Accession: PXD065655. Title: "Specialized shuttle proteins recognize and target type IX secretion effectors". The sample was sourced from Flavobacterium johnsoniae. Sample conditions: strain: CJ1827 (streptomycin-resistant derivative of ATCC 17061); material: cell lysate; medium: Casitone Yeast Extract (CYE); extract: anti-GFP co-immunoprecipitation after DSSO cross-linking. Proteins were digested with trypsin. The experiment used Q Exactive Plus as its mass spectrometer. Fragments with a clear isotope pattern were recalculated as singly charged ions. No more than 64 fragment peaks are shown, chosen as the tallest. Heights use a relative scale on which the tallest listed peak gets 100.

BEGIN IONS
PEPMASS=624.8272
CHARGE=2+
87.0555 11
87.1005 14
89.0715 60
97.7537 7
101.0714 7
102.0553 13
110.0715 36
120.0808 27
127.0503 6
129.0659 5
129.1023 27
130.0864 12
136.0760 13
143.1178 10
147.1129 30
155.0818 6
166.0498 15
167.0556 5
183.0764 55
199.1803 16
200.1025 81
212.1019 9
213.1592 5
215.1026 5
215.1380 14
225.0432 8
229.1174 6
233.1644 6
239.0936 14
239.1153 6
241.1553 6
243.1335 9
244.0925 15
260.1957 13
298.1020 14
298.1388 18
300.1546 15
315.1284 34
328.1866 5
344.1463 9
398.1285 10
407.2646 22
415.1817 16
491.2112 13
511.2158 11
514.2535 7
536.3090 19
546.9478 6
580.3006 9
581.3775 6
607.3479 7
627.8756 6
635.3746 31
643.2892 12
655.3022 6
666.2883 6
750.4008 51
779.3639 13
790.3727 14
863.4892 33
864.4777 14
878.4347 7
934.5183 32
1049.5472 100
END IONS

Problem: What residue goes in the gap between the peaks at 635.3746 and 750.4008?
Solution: That is a gap of 115.0262, so it matches aspartate (D) (residue mass 115.0269).

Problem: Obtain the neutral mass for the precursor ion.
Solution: 1247.640 Da, from (m/z − 1.00728) × 2.

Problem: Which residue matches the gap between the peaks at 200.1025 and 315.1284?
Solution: Between the peaks lies a gap of 115.0259, matching aspartate (D), for which the residue mass is 115.0269.

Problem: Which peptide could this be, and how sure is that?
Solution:
* AQDALDVEFIK: near certain

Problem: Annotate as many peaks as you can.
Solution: 147.1129 [y1], 260.1957 [y2], 407.2646 [y3], 536.3090 [y4], 635.3746 [y5], 750.4008 [y6], 863.4892 [y7], 934.5183 [y8], 1049.5472 [y9], 200.1025 [b2], 315.1284 [b3], 129.1023 [y1-H2O], 130.0864 [y1-NH3], 580.3006 [y10-H2O 2+], 183.0764 [b2-NH3], 298.1020 [b3-NH3], 215.1026 [int(DV)], 229.1174 [int(LD)], 244.0925 [int(QD)], 300.1546 [int(DAL)], 328.1866 [int(LDV)], 344.1463 [int(DVE)], 415.1817 [int(DALD)], 491.2112 [int(DVEF)], 101.0714 [imm Q], 102.0553 [imm E], 120.0808 [imm F]

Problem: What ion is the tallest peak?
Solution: The annotation at m/z 1049.5472 is y9, which stands for the last 9 residues (DALDVEFIK), charge 1+.

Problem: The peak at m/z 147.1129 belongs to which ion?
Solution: m/z 147.1129 corresponds to y1, i.e. the last residue (K), charge 1+.

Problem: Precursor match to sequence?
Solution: Expected m/z 624.8272; deviation +0.1 ppm.